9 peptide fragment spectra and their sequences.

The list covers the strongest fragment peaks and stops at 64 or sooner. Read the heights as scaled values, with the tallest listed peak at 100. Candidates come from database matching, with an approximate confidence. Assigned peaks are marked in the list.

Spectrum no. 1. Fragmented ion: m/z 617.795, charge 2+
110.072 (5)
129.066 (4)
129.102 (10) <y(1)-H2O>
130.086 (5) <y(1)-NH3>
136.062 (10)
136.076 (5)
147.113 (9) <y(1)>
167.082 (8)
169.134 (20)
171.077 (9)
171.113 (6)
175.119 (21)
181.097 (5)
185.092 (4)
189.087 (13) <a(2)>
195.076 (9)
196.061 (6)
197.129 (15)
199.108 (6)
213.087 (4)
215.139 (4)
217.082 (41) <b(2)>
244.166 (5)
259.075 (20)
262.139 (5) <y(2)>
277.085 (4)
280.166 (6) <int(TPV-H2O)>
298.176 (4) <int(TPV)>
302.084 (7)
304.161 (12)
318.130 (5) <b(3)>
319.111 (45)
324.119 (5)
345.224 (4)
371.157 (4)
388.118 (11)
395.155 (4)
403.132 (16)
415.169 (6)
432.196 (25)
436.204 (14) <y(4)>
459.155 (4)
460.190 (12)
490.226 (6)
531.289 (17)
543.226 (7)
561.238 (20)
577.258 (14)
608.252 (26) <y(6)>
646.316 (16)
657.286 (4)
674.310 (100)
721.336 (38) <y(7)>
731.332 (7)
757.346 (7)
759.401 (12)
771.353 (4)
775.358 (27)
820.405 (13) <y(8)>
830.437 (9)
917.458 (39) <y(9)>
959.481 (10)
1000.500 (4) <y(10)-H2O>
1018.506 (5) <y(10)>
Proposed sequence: TDTPVLGDSSDK 99%
Mods: none
Theoretical neutral mass: 1233.5725 Da
Measured neutral mass: 1233.575 Da

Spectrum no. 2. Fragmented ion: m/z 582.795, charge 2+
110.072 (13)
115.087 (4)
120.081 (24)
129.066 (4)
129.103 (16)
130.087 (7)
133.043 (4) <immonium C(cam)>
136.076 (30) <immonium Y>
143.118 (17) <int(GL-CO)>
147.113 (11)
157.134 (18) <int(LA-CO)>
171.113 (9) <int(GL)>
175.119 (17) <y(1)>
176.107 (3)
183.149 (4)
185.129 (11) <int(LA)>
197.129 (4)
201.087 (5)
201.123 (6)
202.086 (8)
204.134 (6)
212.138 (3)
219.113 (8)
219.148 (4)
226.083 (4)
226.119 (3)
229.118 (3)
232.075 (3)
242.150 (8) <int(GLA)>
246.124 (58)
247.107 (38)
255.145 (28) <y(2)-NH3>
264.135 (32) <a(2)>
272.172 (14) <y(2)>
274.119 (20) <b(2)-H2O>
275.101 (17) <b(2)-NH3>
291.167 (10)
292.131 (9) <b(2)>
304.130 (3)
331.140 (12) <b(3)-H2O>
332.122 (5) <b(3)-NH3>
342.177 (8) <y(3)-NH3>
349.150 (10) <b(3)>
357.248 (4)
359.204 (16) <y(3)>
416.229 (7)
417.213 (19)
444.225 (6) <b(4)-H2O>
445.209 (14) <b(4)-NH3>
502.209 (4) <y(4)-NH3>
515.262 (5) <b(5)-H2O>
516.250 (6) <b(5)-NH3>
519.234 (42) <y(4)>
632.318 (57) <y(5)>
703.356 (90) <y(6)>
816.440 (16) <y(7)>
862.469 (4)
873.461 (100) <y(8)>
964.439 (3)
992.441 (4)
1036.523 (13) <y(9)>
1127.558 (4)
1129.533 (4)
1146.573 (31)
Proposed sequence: QYGLALC(cam)SPR 99%
Mods: carbamidomethylation on C7
Theoretical neutral mass: 1163.5757 Da
Measured neutral mass: 1163.575 Da

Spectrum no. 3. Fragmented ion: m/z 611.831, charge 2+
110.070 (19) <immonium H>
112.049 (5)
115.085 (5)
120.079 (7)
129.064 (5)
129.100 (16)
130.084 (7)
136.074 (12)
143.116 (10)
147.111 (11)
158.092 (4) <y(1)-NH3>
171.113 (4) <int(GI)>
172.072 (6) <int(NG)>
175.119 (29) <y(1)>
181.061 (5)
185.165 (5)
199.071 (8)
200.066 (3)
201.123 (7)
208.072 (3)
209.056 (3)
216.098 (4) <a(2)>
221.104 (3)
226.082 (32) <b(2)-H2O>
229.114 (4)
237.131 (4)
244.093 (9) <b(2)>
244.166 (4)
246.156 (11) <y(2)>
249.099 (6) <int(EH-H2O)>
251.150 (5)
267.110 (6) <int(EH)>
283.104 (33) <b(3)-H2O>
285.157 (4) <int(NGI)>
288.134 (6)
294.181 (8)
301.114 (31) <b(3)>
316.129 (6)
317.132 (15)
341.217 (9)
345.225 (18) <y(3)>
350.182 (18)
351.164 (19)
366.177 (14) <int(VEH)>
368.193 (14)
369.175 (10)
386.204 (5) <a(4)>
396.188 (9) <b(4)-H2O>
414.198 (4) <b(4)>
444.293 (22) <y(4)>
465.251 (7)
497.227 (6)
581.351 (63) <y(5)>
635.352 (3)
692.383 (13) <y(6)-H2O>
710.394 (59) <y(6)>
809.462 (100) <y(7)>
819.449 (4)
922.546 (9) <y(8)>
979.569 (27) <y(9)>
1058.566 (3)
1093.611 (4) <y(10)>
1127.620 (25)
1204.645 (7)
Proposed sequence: ENGIVEHVVAR 99%
Mods: none
Theoretical neutral mass: 1221.6466 Da
Measured neutral mass: 1221.647 Da

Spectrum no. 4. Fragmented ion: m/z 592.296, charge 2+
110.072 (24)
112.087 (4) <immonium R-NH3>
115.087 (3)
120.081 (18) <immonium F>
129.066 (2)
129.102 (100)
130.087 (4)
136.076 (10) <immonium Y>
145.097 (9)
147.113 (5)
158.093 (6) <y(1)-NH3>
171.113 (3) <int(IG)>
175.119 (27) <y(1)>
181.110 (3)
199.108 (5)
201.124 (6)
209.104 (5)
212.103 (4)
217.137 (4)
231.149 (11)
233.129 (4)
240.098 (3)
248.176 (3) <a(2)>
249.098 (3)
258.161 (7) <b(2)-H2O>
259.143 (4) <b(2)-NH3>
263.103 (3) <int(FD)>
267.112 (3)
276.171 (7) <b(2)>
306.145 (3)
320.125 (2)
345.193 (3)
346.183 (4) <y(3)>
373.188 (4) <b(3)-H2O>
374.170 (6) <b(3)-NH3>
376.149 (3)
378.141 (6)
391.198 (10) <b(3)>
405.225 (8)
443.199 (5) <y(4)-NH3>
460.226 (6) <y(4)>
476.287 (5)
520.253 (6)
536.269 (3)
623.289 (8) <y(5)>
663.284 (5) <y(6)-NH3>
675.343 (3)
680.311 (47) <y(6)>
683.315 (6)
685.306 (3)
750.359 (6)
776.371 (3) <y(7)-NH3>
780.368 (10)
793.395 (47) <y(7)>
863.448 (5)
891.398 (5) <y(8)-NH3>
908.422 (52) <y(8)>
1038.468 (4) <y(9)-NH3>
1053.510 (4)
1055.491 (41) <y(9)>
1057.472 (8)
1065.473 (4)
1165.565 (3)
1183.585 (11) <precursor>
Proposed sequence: KFDIGYNGNR 99%
Mods: none
Theoretical neutral mass: 1182.5782 Da
Measured neutral mass: 1182.577 Da

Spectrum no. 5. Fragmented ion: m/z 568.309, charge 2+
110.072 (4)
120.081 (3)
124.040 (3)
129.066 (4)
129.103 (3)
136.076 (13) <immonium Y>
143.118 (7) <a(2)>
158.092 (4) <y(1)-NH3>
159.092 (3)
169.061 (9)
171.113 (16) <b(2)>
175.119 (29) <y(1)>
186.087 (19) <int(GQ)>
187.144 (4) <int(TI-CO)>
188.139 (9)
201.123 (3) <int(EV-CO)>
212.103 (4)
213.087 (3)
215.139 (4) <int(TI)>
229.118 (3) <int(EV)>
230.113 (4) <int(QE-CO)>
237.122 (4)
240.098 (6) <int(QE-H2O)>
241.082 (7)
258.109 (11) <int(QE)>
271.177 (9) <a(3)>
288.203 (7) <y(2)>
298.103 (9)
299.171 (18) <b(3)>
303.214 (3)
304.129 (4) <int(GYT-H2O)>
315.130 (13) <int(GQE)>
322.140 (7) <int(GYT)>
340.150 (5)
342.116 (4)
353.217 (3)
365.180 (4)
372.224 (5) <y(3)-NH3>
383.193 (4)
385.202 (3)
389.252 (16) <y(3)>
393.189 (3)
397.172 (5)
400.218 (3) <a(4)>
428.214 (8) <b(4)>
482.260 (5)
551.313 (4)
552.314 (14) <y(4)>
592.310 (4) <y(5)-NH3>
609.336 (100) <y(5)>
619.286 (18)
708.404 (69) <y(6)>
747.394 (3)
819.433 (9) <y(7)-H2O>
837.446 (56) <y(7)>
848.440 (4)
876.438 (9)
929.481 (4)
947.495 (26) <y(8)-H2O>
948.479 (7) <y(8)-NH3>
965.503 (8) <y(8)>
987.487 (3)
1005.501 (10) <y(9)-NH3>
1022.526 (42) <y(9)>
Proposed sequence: LGQEVGYTIR 99%
Mods: none
Theoretical neutral mass: 1134.6033 Da
Measured neutral mass: 1134.603 Da

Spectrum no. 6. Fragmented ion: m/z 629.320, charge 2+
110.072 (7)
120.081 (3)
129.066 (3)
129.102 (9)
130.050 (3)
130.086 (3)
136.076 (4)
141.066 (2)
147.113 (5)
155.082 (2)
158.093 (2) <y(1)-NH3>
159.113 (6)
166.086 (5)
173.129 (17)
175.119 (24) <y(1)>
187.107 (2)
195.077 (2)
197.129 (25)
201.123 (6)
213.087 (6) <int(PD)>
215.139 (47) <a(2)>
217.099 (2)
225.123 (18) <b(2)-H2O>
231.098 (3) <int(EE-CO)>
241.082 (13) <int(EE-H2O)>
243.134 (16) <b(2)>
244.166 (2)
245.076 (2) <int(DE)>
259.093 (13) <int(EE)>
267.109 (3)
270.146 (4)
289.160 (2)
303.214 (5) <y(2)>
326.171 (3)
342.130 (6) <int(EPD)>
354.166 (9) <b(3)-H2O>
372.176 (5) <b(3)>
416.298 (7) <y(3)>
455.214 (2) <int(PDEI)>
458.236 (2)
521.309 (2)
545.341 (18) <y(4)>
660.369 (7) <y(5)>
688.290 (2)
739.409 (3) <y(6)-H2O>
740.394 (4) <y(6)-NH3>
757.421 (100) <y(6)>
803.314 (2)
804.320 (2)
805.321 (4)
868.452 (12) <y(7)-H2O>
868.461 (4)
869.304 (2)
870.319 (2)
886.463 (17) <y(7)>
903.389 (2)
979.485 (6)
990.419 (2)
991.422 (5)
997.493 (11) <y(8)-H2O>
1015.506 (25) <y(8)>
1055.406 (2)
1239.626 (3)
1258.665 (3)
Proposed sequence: ELEEPDEIKR 99%
Mods: none
Theoretical neutral mass: 1256.6248 Da
Measured neutral mass: 1256.625 Da

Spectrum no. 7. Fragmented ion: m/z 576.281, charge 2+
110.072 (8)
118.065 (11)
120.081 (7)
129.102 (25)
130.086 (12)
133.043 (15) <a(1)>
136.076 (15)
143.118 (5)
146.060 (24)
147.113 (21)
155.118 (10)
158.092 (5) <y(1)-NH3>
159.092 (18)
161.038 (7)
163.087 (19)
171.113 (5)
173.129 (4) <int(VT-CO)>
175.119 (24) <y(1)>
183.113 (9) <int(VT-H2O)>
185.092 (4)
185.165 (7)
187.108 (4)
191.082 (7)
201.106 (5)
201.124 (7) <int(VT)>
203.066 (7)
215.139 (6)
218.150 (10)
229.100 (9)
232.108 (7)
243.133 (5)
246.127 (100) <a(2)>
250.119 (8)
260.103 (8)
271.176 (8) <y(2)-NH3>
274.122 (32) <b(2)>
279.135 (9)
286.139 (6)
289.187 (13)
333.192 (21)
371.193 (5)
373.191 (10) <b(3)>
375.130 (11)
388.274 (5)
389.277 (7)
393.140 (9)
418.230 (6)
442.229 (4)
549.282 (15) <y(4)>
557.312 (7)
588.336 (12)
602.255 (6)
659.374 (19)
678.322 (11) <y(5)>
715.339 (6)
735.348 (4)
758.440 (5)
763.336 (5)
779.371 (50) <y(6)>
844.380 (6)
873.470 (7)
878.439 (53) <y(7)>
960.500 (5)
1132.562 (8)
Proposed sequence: C(cam)LVTETC(cam)LR 99%
Mods: carbamidomethylation on C1 and carbamidomethylation on C7
Theoretical neutral mass: 1150.5475 Da
Measured neutral mass: 1150.547 Da

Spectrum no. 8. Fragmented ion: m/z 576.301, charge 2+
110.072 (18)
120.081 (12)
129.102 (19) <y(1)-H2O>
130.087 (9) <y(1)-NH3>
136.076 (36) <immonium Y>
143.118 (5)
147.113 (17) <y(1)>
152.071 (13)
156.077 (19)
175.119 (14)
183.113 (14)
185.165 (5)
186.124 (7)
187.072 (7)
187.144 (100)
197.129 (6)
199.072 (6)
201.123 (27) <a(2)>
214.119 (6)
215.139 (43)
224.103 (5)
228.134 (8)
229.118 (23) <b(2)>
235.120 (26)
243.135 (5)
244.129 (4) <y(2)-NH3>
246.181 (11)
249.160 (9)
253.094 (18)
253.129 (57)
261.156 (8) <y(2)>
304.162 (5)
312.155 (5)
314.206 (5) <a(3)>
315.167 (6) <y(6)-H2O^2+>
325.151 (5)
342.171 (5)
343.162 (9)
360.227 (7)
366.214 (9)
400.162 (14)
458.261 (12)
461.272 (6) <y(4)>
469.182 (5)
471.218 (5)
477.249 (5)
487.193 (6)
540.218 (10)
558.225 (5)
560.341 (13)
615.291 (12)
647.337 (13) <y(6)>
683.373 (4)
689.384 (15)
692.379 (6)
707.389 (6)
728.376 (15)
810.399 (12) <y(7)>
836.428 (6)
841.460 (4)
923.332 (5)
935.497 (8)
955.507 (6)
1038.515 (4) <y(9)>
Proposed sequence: LDLYADSLNK 99%
Mods: none
Theoretical neutral mass: 1150.5870 Da
Measured neutral mass: 1150.587 Da

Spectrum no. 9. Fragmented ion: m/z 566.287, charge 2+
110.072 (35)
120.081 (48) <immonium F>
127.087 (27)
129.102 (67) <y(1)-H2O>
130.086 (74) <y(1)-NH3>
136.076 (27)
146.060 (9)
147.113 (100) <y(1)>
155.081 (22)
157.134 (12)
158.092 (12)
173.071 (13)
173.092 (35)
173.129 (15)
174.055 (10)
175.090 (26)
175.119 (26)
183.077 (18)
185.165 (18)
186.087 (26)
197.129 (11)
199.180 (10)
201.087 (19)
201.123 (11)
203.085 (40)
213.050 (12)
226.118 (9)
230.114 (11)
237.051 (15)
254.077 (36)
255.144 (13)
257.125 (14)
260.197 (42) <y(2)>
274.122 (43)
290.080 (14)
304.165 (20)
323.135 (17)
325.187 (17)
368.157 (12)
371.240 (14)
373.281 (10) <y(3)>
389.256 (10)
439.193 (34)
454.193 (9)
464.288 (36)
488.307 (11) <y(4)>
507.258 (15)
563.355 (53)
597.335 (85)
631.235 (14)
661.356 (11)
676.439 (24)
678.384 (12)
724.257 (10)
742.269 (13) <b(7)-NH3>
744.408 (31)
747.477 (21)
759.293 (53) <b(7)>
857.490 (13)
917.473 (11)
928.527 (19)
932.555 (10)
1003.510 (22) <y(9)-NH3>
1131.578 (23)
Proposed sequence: (pyro)-QNEAFADLIK 90%
Mods: cyclisation to pyroglutamate on the N-terminus
Theoretical neutral mass: 1130.5608 Da
Measured neutral mass: 1130.559 Da

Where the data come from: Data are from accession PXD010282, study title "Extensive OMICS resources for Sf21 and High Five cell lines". Species in the dataset: Spodoptera frugiperda and Trichoplusia ni. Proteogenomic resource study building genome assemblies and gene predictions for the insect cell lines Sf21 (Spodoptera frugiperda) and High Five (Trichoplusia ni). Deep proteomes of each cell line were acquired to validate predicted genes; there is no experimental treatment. The protein sample was treated with trypsin for digestion. Note that fragments of known charge are reported as if singly charged.